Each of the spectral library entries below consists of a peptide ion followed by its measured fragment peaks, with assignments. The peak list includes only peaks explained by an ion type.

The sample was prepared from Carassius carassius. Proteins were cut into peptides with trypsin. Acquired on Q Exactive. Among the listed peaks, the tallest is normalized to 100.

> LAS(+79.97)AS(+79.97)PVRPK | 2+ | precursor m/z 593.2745
<peak mz="157.133" i="9"/> = a2
<peak mz="185.128" i="9"/> = b2
<peak mz="226.155" i="10"/> = y2-H2O
<peak mz="244.165" i="33"/> = y2
<peak mz="254.150" i="30"/> = b3-H3PO4
<peak mz="298.699" i="6"/> = y5 2+
<peak mz="353.229" i="9"/> = int. PVR
<peak mz="400.267" i="19"/> = y3
<peak mz="492.186" i="8"/> = b5-H3PO4
<peak mz="596.388" i="100"/> = y5
<peak mz="665.407" i="53"/> = y6-H3PO4
<peak mz="736.445" i="62"/> = y7-H3PO4
<peak mz="834.422" i="8"/> = y7
<peak mz="844.403" i="24"/> = b8-H3PO4
<peak mz="903.446" i="60"/> = y8-H3PO4
<peak mz="974.477" i="16"/> = y9-H3PO4
Confidence: 99%

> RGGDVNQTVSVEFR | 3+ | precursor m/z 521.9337
<peak mz="175.119" i="8"/> = y1
<peak mz="305.160" i="3"/> = y2-NH3
<peak mz="322.188" i="28"/> = y2
<peak mz="386.178" i="51"/> = b4
<peak mz="451.228" i="17"/> = y3
<peak mz="485.246" i="27"/> = b5
<peak mz="550.295" i="13"/> = y4
<peak mz="599.289" i="40"/> = b6
<peak mz="637.330" i="100"/> = y5
<peak mz="699.355" i="4"/> = a7
<peak mz="727.345" i="21"/> = b7
<peak mz="736.397" i="52"/> = y6
<peak mz="810.381" i="42"/> = b8-H2O
<peak mz="828.391" i="10"/> = b8
<peak mz="837.445" i="24"/> = y7
Confidence: 99%

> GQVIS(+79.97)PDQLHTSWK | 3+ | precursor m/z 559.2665
<peak mz="159.091" i="10"/> = immonium W
<peak mz="169.061" i="49"/> = b2-NH3
<peak mz="186.087" i="100"/> = b2
<peak mz="285.156" i="12"/> = b3
<peak mz="333.190" i="8"/> = y2
<peak mz="420.222" i="12"/> = y3
<peak mz="521.274" i="23"/> = y4
<peak mz="590.791" i="49"/> = y10-H3PO4 2+
<peak mz="647.339" i="17"/> = y11-H3PO4 2+
<peak mz="658.332" i="21"/> = y5
<peak mz="899.472" i="20"/> = y7
<peak mz="1111.556" i="83"/> = y9
Confidence: 99%